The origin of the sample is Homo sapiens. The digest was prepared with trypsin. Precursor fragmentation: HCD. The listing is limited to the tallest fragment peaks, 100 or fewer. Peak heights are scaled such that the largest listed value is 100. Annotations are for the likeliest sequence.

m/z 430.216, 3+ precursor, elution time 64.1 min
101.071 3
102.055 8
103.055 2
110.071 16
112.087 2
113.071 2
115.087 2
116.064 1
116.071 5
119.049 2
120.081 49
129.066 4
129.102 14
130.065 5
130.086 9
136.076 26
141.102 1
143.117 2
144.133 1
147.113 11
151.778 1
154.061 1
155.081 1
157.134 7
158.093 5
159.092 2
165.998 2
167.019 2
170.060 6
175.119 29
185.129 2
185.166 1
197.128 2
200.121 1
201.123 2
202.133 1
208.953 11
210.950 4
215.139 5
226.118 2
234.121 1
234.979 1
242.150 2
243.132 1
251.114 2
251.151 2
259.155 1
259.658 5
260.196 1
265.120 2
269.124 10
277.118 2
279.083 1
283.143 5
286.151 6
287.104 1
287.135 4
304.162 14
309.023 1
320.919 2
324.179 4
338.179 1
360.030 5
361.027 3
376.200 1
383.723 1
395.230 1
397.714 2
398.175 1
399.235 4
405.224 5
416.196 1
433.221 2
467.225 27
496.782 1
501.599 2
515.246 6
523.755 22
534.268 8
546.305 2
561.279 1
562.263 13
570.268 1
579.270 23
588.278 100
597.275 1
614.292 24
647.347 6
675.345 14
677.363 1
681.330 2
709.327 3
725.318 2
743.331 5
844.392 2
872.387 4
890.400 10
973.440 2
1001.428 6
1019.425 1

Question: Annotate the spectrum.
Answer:
y8^2 588.28
imm. F 120.08
y1 175.12
y3 467.23
imm. Y 136.08
y4 614.29
y8-H2O^2 579.27
y7^2 523.76
y2 304.16
b5 675.35
internal ERFE 562.26
y6 890.40
imm. E 102.06
a5 647.35
y2-H2O 286.15
y7-NH3^2 515.25
a2 215.14
y5 743.33
y1-NH3 158.09
b3 399.24
y6-H2O 872.39
y2-NH3 287.14
b4 546.31
internal ERF 433.22
internal FE 277.12
y5-H2O 725.32
imm. R-NH3 112.09
b5^2 338.18
b2 243.13
b3^2 200.12

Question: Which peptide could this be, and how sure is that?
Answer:
1. IERFEFYER: 0.99

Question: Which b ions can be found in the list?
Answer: b2, b3, b4 and b5.

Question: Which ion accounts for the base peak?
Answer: m/z 588.278 is assigned as y8^2, that is, the last 8 residues (ERFEFYER), charge 2+.